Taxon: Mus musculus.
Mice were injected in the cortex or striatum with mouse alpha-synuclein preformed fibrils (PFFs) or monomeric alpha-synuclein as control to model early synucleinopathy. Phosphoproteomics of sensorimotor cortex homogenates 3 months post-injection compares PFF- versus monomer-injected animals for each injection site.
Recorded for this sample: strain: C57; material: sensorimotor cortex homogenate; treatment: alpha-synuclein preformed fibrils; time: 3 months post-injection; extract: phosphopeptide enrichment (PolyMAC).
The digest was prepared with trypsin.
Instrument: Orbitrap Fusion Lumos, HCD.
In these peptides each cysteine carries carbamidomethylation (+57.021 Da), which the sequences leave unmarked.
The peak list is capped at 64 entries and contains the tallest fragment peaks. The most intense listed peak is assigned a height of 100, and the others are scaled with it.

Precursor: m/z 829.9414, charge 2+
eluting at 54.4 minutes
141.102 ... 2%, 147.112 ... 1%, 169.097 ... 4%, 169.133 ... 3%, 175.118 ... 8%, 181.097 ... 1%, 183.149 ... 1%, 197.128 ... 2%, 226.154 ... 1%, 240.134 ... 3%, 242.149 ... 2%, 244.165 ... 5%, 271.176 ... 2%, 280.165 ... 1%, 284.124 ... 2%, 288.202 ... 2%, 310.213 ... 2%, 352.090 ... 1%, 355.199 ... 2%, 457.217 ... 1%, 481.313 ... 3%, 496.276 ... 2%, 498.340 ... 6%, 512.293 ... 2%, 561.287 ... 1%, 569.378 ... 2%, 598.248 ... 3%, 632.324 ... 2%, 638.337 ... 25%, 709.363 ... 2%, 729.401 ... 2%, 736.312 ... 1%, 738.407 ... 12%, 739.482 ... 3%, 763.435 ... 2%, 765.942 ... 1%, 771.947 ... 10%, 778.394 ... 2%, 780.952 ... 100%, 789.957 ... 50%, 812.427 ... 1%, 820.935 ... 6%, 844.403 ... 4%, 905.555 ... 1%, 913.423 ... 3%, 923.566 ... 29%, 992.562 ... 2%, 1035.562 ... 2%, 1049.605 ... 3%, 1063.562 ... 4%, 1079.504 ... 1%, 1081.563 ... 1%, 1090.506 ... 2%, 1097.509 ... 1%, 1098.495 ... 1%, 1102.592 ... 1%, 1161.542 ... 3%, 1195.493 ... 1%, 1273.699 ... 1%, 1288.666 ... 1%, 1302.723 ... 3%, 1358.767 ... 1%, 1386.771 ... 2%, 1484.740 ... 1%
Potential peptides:
#1 IQGGRGS[+79.9663]PSGLAPILR (0.99)
Modifications: phosphorylation on S7
Formula: C68H120N23O23P
Calculated mass: 1657.8665 Da
Cleavages seen: 8 of 15
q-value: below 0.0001
From protein: Anion exchange protein 3 (Slc4a3, P16283)
Neutral mass: 1657.868 Da
Order not shown by the fragments: I1-Q2, G3-R5, G6-S7, P8-S9, G10-L11, P13-I14
Assigned peaks: int. AP-CO (141.102); int. AP (169.097); y_1 (175.118); b_2 (242.149); a_3 (271.176); y_2 (288.202); int. S[+79.9663]PS (352.090); int. PSGL (355.199); y_4-NH3 (481.313); y_4 (498.340); b_5 (512.293); y_5 (569.378); b_7-H3PO4 (638.337); y_14²⁺ (709.363); b_7 (736.312); y_7 (739.482); prec-H3PO4²⁺ (780.952); prec-H2O²⁺ (820.935); y_9-H2O (905.555); y_9 (923.566); y_11-H3PO4 (1049.605); b_12-H3PO4 (1063.562); b_11 (1090.506); b_12 (1161.542); b_14-H3PO4 (1273.699); b_15-H3PO4 (1386.771)